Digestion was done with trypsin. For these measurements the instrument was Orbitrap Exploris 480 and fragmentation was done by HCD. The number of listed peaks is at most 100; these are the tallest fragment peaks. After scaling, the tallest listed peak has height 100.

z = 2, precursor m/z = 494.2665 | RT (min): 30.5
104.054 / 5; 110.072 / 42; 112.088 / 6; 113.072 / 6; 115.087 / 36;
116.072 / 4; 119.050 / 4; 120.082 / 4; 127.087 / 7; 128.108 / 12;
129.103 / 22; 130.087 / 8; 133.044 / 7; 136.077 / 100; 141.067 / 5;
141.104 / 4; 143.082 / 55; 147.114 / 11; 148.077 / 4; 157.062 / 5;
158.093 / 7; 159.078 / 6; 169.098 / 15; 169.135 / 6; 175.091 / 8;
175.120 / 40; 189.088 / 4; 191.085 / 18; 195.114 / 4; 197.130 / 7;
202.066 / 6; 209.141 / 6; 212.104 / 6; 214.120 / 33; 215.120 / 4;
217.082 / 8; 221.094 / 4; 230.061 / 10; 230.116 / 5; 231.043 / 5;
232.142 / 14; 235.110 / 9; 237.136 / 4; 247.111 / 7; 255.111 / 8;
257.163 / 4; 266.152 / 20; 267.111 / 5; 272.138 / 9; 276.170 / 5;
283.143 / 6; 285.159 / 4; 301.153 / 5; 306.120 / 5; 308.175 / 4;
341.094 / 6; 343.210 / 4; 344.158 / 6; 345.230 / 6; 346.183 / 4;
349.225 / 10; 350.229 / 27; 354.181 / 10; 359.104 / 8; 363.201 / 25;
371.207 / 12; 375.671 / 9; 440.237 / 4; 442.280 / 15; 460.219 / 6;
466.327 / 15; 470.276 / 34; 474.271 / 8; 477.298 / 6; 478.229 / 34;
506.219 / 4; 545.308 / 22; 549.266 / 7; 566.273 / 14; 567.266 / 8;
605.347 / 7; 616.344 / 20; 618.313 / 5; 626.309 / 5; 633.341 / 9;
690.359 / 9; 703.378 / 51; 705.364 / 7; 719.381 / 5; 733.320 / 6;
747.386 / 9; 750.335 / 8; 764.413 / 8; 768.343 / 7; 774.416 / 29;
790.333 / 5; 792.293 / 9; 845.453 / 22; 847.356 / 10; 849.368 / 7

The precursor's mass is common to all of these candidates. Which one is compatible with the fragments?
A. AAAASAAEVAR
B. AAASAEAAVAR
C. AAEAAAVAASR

It is A, AAAASAAEVAR.

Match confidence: near certain, 99%
Peak annotations: 143.08 (b(2)) | 703.38 (y(7)) | 175.12 (y(1)) | 115.09 (a(2)) | 214.12 (b(3)) | 774.42 (y(8)) | 545.31 (y(5)) | 845.45 (y(9)) | 616.34 (y(6)) | 354.18 (b(5)-H2O) | 474.27 (y(4)) | 158.09 (y(1)-NH3) | 212.10 (internal-AAS-H2O) | 112.09 (R-NH3 immonium) | 345.23 (y(3)) | 301.15 (internal-AAAS) | 230.12 (internal-AAS) | 257.16 (a(4)) | 285.16 (b(4))